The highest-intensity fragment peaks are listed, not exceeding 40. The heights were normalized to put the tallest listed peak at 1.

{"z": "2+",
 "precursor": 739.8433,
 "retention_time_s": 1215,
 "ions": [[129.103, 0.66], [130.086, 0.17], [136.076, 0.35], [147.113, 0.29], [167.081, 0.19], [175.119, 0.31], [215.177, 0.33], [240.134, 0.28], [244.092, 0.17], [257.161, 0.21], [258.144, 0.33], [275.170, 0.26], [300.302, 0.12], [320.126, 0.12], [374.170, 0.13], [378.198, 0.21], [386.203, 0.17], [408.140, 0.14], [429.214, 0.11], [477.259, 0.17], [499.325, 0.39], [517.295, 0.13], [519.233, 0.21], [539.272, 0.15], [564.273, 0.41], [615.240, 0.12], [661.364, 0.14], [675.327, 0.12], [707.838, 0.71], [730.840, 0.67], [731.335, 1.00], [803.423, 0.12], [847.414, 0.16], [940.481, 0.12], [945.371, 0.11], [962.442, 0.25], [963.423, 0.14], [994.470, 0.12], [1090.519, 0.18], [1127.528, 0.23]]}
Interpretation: QMEKDNSELEQK
Probability correct: 0.99
Mods: none
Elemental formula: C59H99N17O25S
Backbone bonds with an ion: 6 of 11
Neutral mass: 1477.672 Da
Fragment matches:
ion	m/z
y1-H2O	129.103
y1-NH3	130.086
y1	147.113
y2-H2O	257.161
y2-NH3	258.144
y2	275.170
y3-H2O	386.203
y4	517.295
b5-NH3	615.240
parent-H2O++	730.840
parent-NH3++	731.335
y7	847.414
b8-NH3	945.371
y8	962.442
y9	1090.519

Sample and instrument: Sample source (organism): Mus musculus. Recorded for this sample: material: nuclear extract; extract: GFP-trap immunoprecipitate. For digestion, trypsin was used. For these measurements the instrument was Q Exactive HF-X and fragmentation was done by HCD.